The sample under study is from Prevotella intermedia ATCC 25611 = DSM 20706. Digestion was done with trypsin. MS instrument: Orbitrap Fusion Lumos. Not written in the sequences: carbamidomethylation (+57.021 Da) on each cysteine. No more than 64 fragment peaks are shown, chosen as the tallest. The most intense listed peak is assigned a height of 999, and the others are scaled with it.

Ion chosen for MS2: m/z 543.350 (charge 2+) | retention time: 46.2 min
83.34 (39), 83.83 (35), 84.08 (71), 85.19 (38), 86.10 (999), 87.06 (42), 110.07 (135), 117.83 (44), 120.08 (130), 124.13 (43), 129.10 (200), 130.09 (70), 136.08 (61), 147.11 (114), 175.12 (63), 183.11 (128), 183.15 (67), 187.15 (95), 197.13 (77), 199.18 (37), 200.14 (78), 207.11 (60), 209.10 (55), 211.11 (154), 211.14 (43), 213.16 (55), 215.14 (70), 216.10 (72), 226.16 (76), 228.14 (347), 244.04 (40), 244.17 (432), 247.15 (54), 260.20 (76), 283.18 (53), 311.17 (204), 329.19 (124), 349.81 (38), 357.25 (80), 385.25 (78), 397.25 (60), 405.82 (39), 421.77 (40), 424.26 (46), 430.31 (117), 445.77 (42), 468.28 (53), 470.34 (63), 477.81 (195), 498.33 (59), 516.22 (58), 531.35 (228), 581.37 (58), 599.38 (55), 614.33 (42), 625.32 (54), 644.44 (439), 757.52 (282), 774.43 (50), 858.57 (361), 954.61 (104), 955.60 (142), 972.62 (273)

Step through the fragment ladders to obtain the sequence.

From precursor m/z 543.350 and charge 2+, the neutral mass comes to 1084.685 Da.

y series from the C-terminal end, starting value H2O + H+ (19.018):
y1 147.11: +128.09 = K
y2 260.20: +113.09 = L/I
y4 430.31: +170.11 = a gap (could be A + V, or G + L/I, in either order)
y5 531.35: +101.04 = T
y6 644.44: +113.09 = L/I
y7 757.52: +113.08 = L/I
y8 858.57: +101.05 = T
y9 972.62: +114.05 = N
Delta (MH+ - last y): 113.07 = L/I

b series | from N-terminus | start H+ (1.007):
b2 228.14: +227.13 = a gap (could be A + R, or L/I + N, or Q + V, in either order)
b3 329.19: +101.05 = T

What the steps support is LNTLLT[gap 170.11]LK; they leave the rest open. Mass does not tell L from I, so L stands for either.

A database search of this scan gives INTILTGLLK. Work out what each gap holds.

Gap 170.11 -> GL (170.106)
The whole peptide comes to 1084.686 Da, against 1084.685 measured.

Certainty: near certain, 99%
Peak identities:
K-NH3 immonium	84.08
L/I immonium	86.10
N immonium	87.06
y1-H2O	129.10
y1-NH3	130.09
y1	147.11
internal TI-CO	187.15
internal TI-H2O	197.13
a2	200.14
b2-NH3	211.11
internal TI	215.14
internal NT	216.10
b2	228.14
y2	260.20
b3-H2O	311.17
b3	329.19
internal ILTG	385.25
b4-H2O	424.26
y4	430.31
y9-H2O²⁺	477.81
y5	531.35
y6	644.44
y7	757.52
y8	858.57
y9-H2O	954.61
y9	972.62